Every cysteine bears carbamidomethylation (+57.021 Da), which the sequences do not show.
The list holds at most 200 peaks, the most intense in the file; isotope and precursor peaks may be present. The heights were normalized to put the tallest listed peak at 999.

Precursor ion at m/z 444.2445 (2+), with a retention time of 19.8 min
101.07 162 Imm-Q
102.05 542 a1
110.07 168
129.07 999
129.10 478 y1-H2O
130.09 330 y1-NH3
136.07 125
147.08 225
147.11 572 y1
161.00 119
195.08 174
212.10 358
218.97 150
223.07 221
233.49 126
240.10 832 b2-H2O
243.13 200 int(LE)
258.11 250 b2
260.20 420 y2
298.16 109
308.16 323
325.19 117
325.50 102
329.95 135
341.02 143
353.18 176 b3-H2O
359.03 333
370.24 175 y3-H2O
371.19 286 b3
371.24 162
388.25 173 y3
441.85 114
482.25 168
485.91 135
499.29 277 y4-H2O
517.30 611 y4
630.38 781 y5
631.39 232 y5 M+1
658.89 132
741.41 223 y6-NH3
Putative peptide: EQLEQLK (prob. 85%)
Molecular formula: C38H66N10O14; Calculated monoisotopic mass: 886.4760 Da; Explained intensity: 59%; Bond coverage: 5 of 6; Precursor neutral mass: 886.474 Da

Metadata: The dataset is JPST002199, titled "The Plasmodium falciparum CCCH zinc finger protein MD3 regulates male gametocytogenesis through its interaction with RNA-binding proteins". Experimental condition: organism: Plasmodium falciparum. The peptides result from digestion with trypsin. The technique used to fragment the peptides was HCD.